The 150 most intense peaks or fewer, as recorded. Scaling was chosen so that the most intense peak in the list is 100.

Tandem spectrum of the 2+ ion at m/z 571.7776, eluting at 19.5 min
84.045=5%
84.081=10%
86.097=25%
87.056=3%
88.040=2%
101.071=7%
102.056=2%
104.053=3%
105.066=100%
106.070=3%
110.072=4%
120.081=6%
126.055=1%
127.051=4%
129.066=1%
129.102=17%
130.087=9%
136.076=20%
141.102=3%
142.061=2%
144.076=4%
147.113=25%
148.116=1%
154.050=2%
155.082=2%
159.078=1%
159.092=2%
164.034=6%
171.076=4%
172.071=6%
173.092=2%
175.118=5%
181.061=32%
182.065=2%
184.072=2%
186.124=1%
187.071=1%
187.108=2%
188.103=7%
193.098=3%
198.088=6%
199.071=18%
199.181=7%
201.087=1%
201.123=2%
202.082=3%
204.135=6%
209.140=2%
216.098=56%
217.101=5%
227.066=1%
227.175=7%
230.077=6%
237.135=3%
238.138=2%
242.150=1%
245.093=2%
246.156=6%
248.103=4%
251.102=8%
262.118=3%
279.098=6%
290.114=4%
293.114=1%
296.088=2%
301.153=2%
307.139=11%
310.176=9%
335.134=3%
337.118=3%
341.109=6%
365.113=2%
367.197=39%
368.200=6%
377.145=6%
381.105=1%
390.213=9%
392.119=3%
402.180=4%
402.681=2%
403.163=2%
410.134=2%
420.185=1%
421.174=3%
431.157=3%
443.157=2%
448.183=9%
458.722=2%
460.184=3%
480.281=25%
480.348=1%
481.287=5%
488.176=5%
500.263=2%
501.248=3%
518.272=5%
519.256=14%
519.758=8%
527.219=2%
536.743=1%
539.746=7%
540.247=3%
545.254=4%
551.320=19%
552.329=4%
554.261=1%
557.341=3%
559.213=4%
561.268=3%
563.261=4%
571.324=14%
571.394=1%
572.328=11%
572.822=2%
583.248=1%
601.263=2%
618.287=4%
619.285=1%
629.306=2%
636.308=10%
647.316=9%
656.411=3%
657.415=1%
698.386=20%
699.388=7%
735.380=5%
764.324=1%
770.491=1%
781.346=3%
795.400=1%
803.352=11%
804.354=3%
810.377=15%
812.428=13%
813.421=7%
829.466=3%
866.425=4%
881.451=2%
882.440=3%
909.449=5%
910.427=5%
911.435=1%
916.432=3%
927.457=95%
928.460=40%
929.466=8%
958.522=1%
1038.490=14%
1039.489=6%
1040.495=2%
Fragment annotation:
| m/z | ion |
|---|---|
| 147.113 | y1 |
| 310.176 | y2 |
| 367.197 | y3 |
| 480.281 | y4 |
| 551.320 | y5 |
| 698.386 | y6 |
| 812.428 | y7 |
| 927.457 | y8 |
| 216.098 | b2 |
| 129.102 | y1-18 |
| 130.087 | y1-17 |
| 795.400 | y7-17 |
| 910.427 | y8-17 |
| 1038.490 | y9-17 |
| 198.088 | b2-18 |
| 199.071 | b2-17 |
| 188.103 | a2 |
| 563.261 | p-17^2 |
| 202.082 | internal N[Deamidated]N-28 |
| 230.077 | internal N[Deamidated]N |
| 242.150 | internal ALG |
| 262.118 | internal NF |
| 377.145 | internal N[Deamidated]NF |
| 448.183 | internal N[Deamidated]NFA |
| 84.045 | imm Q-17 |
| 84.081 | imm K-17 |
| 86.097 | imm L/I |
| 87.056 | imm N |
| 101.071 | imm Q |
| 120.081 | imm F |
| 136.076 | imm Y |
| 148.116 | y1 M+1 |
| 217.101 | b2 M+1 |
| 368.200 | y3 M+1 |
| 481.287 | y4 M+1 |
| 699.388 | y6 M+1 |
| 911.435 | y8-17 M+1 |
| 928.460 | y8 M+1 |
| 929.466 | y8 M+2 |
| 1039.489 | y9-17 M+1 |
| 1040.495 | y9-17 M+2 |
Interpretation: SQN[Deamidated]NFALGYK (confidence 80%); else SQNN[Deamidated]FALGYK (confidence 20%)
From protein: Non-selective voltage-gated ion channel VDAC3 (VDAC3, Q9Y277)
Residues: 165-174
Neutral mass: 1141.541 Da

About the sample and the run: The origin of the sample is Homo sapiens. The sample: run type: fraction series; strain: Hep3B; material: cells; health: hepatocellular carcinoma; method: Q Exactive, data-dependent LC-MS/MS; fraction: fraction 23. Fragmented by HCD.